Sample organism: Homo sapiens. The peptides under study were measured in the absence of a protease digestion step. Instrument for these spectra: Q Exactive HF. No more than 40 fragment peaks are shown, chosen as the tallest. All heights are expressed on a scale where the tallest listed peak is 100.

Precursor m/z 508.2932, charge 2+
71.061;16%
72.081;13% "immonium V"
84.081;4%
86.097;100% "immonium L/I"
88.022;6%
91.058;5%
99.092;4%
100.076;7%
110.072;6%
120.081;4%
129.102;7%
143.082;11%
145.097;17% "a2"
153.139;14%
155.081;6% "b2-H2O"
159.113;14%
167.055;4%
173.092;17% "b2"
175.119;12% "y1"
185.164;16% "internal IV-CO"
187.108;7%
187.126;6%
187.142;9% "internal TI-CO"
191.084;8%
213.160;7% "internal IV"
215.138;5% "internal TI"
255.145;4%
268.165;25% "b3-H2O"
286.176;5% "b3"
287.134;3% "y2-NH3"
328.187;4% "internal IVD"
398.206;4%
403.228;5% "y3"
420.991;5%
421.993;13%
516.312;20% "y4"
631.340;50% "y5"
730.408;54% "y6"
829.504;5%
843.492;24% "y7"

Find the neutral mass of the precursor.
1014.572 Da, found by subtracting 1.00728 from the m/z and multiplying the difference by 2.

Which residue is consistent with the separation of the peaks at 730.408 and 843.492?
The two peaks differ by 113.084; this matches leucine or isoleucine (L/I), residue mass 113.084.

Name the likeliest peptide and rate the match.
1. ATIVDLVER (prob. 99%)

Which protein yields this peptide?
Unconventional myosin-Ig (MYO1G, B0I1T2), residues 451 to 459.